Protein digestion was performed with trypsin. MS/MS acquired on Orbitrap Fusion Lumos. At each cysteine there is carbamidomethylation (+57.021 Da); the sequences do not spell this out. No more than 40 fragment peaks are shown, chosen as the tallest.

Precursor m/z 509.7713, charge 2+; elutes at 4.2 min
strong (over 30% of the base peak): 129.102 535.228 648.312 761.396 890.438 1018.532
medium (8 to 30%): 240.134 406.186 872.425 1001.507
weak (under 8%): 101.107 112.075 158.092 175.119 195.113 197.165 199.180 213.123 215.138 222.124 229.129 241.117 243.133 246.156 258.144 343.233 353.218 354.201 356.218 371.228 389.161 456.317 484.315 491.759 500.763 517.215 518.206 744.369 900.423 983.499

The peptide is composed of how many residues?
Length: 8 residues.

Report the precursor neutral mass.
First m/z − 1.00728, then × 2: 1017.528 Da.

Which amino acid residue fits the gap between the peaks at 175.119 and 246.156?
The match is alanine (A): gap 71.037, residue mass 71.037.

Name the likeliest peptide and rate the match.
KELIECAR (prob. 0.99)

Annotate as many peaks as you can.
101.11 a1
158.09 y1-NH3
175.12 y1
215.14 internal-EL-CO
229.13 y2-NH3
240.13 b2-H2O
241.12 b2-NH3
243.13 internal-EL
246.16 y2
258.14 b2
343.23 a3
353.22 b3-H2O
354.20 b3-NH3
356.22 internal-ELI
371.23 b3
389.16 y3-NH3
406.19 y3
456.32 a4
484.32 b4
500.76 parent-H2O²⁺
517.22 y4-H2O
518.21 y4-NH3
535.23 y4
648.31 y5
744.37 y6-NH3
761.40 y6
872.43 y7-H2O
890.44 y7
1018.53 parent

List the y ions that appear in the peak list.
y1, y2, y3, y4, y5, y6 and y7.